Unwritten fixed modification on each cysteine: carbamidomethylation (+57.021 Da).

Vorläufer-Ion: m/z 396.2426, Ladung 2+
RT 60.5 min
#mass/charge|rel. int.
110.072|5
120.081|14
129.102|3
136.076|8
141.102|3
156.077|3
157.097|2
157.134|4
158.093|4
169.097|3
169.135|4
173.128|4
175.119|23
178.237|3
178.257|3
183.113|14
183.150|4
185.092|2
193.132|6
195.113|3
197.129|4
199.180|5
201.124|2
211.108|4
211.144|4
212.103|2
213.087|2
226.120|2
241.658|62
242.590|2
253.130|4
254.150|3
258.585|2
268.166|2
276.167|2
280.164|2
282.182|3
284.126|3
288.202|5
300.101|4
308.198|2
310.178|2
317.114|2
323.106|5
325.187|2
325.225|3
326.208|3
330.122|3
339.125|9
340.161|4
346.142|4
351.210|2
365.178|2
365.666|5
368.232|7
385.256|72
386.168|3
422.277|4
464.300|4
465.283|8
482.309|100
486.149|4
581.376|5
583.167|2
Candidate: [-17.0265]-QVVPPLR (confidence 0.99)
PTMs: cyclisation to pyroglutamate on the N-terminus | Molecular formula: C37H62N10O9 | Cleavages seen: 5 of 6 | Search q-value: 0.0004 | Source protein: inorganic diphosphatase (Moth_2414, Q2RFU3) | Location: 425-431 | Protein's organism: Moorella thermoacetica
Ion assignments: 482.309 [y4], 385.256 [y3], 241.658 [y4 2+], 175.119 [y1], 183.113 [a2], 465.283 [y4-NH3], 368.232 [y3-NH3], 581.376 [y5], 288.202 [y2], 183.150 [PL-CO internal], 197.129 [VP internal], 464.300 [y4-H2O], 211.108 [b2], 169.135 [VP-CO internal], 158.093 [y1-NH3], 211.144 [PL internal], 282.182 [a3], 195.113 [PP internal], 310.178 [b3], 308.198 [PPL internal]

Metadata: Derived from Moorella thermoacetica ATCC 39073. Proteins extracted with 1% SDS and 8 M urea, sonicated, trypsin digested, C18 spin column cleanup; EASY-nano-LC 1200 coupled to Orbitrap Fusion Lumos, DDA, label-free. Sample details: strain: ATCC 39073. Proteins were proteolysed with trypsin. Instrument: Orbitrap Fusion Lumos; fragmentation: HCD.